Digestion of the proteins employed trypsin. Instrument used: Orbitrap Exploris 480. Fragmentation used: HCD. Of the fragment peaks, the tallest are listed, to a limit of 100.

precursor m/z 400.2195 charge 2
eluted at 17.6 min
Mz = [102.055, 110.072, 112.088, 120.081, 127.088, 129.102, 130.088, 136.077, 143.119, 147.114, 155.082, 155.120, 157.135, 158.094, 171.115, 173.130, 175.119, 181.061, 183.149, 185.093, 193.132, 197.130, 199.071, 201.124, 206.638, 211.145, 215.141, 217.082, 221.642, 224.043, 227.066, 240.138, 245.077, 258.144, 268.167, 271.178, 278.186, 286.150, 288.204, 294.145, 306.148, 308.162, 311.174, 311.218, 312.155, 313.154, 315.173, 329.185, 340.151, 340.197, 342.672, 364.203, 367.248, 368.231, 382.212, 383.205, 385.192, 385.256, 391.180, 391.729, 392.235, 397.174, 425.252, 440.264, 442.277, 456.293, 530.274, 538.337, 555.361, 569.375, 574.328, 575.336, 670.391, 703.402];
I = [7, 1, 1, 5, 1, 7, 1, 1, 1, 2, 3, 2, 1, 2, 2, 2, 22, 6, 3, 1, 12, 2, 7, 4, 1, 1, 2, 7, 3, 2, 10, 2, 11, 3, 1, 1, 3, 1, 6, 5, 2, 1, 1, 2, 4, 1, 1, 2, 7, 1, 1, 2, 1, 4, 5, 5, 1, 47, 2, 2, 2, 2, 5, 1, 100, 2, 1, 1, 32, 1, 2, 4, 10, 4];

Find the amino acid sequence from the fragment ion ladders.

The precursor ion (m/z 400.2195, charge 2+) has a neutral mass of 798.424 Da.

y series read C-terminus first; origin at water plus a proton (19.018):
y1 175.119: +156.101 = R
y2 288.204: +113.085 = L/I
y3 385.256: +97.052 = P
y4 442.277: +57.021 = G
y5 555.361: +113.084 = L/I
y6 670.391: +115.030 = D
From the last y ion up to MH+: 129.04 = E

The matched peptide is EDLGPIR, calculated mass 798.424 Da. The steps do not tell L from I, so the letters chosen there are not shown by the ladders.

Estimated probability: 99%
Fragment assignments: a1 at 102.055; imm. R-NH3 at 112.088; int GP-CO at 127.088; int LG-CO at 143.119; int GP at 155.082; y1-NH3 at 158.094; int LG at 171.115; y1 at 175.119; int PI-CO at 183.149; int PI at 211.145; a2 at 217.082; y4²⁺ at 221.642; b2-H2O at 227.066; b2 at 245.077; int LGP at 268.167; y2-NH3 at 271.178; y5²⁺ at 278.186; y2 at 288.204; b3-H2O at 340.151; y3-H2O at 367.248; y3-NH3 at 368.231; y3 at 385.256; b4-H2O at 397.174; y4-NH3 at 425.252; y4 at 442.277; y5-NH3 at 538.337; y5 at 555.361; y6 at 670.391